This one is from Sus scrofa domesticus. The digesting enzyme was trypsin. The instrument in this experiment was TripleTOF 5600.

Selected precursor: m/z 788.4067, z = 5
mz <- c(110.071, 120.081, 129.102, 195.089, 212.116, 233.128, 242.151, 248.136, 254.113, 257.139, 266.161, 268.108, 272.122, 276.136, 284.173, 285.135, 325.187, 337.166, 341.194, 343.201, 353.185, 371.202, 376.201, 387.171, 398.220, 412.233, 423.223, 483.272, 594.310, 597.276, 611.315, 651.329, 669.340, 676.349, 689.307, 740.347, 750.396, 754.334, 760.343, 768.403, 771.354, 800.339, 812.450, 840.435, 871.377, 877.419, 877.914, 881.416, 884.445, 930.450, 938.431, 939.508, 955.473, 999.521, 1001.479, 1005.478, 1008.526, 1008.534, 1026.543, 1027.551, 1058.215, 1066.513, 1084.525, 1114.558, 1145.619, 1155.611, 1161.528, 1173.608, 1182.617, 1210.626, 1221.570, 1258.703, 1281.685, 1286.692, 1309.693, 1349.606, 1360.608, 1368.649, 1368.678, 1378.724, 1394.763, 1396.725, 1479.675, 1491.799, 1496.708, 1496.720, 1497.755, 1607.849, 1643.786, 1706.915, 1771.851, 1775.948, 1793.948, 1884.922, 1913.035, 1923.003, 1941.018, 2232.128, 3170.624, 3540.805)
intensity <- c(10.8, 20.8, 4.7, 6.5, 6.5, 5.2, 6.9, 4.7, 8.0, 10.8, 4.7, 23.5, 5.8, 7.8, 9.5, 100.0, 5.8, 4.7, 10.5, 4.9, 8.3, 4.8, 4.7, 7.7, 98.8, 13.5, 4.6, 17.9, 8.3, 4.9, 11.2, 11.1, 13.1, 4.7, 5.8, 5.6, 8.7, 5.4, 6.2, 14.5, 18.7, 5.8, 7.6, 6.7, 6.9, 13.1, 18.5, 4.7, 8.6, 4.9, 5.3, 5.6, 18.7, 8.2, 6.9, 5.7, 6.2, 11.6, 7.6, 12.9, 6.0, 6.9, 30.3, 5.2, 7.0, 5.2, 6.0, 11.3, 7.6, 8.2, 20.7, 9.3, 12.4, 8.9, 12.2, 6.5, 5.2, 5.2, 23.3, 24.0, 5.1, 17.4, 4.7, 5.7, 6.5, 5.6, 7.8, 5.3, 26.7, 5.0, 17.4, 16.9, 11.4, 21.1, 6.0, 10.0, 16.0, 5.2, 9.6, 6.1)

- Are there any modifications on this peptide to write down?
  Yes, list carbamidomethylation on C27.

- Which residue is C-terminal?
  Lysine, i.e. K.

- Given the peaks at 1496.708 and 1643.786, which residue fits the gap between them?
  The spacing comes out at 147.078. That corresponds to phenylalanine (F), residue mass 147.068.

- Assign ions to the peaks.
  110.071: immonium H
120.081: immonium F
129.102: y1-H2O
195.089: int GH
242.151: int IQ
248.136: b4++
257.139: a2
266.161: y2-H2O
276.136: int QF
284.173: y2
285.135: b2
337.166: int AAGH
341.194: y3
398.220: b3
412.233: y4
483.272: y5
594.310: y6-NH3
651.329: b6-H2O
669.340: b6
740.347: y13-NH3++
750.396: b7-H2O
754.334: y7-NH3
768.403: b7
771.354: y7
877.419: y15-H2O++
877.914: y15-NH3++
884.445: y8
955.473: y9
999.521: y17++
1027.551: b17++
1066.513: y10-H2O
1084.525: y10
1221.570: y11
1368.649: y12
1479.675: y13-NH3
1496.708: y13
1607.849: b13
1643.786: y14
1706.915: b14
1771.851: y15
1775.948: b15-H2O
1793.948: b15
1884.922: y16
1923.003: b16-H2O
1941.018: b16
2232.128: y19
3170.624: y26
3540.805: y30

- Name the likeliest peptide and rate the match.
  FHIPSSVPYIRYFVSFIIQFQFHEALC(cam)QAAGHK
Match probability: 0.99
Next best: none close

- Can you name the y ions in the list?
  y2, y3, y4, y5, y7, y8, y9, y10, y11, y12, y13, y14, y15, y16, y17, y19, y26 and y30.

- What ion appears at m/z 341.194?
  m/z 341.194 corresponds to y3, i.e. the last 3 residues (GHK), charge 1+.